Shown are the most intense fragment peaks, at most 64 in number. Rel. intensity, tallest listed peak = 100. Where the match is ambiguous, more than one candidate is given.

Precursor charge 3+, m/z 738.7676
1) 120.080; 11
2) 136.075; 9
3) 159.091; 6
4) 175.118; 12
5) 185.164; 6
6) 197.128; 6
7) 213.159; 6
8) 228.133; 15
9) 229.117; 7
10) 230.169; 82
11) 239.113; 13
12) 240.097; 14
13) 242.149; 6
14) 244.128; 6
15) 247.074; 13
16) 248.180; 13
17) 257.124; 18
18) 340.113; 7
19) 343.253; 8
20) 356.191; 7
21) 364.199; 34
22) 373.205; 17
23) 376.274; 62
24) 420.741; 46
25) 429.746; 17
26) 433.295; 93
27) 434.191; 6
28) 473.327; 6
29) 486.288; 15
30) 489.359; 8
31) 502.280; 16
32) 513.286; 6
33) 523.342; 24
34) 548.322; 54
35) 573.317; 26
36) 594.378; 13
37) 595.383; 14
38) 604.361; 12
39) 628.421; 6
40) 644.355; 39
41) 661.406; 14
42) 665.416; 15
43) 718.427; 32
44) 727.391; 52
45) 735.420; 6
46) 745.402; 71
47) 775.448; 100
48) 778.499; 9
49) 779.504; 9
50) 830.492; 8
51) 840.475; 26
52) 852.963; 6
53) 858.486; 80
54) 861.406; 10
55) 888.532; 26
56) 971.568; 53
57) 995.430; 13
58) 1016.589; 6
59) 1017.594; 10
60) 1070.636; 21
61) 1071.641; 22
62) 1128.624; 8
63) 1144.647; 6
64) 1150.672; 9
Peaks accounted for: 376.27 -> y1 +K[TMT6plex], 433.30 -> y2 +G, 548.32 -> y3 +D, 661.41 -> y4 +L, 718.43 -> y5 +G, 775.45 -> y6 +G, 888.53 -> y7 +L, 1016.59 -> y8 +Q, 1144.65 -> y9 +Q, 502.28 -> b3 +[TMT6plex]-NSA, 573.32 -> b4 +A, 644.36 -> b5 +A, 745.40 -> b6 +T, 858.49 -> b7 +L, 971.57 -> b8 +L, 1070.64 -> b9 +V, 727.39 -> b6-H2O, 840.48 -> b7-H2O, 830.49 -> a7, 185.16 -> LV-CO internal, 213.16 -> LV internal, 228.13 -> VQ internal, 229.12 -> LD internal, 242.15 -> QL internal, 244.13 -> AAT internal, 257.12 -> QQ internal, 356.19 -> VQQ internal, 230.17 -> cleaved tag, 1071.64 -> b9 13C
Sequence: [TMT6plex]-NSAAATLLVQQLGGLDGK[TMT6plex] (prob. 99%)
Cleavages seen: 15 of 17 | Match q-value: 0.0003 | Protein: LD42916p (Dmel\CG7806, Q9VLP5) | Residues whose order the peaks leave open: N1-A3

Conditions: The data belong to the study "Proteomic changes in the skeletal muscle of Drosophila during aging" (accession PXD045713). Material from Drosophila melanogaster was analysed. Sample details: run type: fraction series; strain: w1118; material: thorax (skeletal muscle), male; mixed conditions: age 1 week and 8 weeks; fraction: 4. The peptides come from proteins digested with trypsin. Mass spectrometer: Orbitrap Fusion. Fragmentation method: HCD.